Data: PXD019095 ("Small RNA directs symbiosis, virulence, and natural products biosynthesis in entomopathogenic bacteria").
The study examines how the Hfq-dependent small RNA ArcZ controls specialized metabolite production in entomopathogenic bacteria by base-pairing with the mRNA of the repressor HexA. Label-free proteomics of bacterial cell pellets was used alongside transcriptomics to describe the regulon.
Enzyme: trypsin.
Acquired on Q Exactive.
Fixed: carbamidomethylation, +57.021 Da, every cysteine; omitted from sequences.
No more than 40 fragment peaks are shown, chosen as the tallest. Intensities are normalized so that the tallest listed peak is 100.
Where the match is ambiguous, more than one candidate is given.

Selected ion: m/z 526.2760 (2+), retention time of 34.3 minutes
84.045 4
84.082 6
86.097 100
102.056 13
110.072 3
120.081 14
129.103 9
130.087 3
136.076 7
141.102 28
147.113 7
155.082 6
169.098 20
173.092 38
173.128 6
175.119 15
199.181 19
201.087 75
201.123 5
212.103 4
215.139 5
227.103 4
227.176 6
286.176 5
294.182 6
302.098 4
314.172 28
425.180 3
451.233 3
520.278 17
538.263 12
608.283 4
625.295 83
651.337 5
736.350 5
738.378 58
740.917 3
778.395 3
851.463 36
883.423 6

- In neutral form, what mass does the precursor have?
  It comes to 1050.537 Da, via (m/z − 1.00728) × 2.

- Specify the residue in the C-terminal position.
  R = arginine.

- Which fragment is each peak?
  175.119: y1, 451.233: y3, 538.263: y4, 625.295: y5, 738.378: y6, 851.463: y7, 201.087: b2, 314.172: b3, 173.092: a2, 286.176: a3, 173.128: IS-28 internal, 199.181: II-28 internal, 201.123: IS internal, 227.176: II internal, 84.045: Imm-E-18, 86.097: Imm-L/I, 102.056: Imm-E, 120.081: Imm-F

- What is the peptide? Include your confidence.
  AEIISSFER, 99%

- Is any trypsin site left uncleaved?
  The peptide contains none.

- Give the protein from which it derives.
  Inorganic pyrophosphatase (ppa, A0A6L9JM01), residues 164 to 172.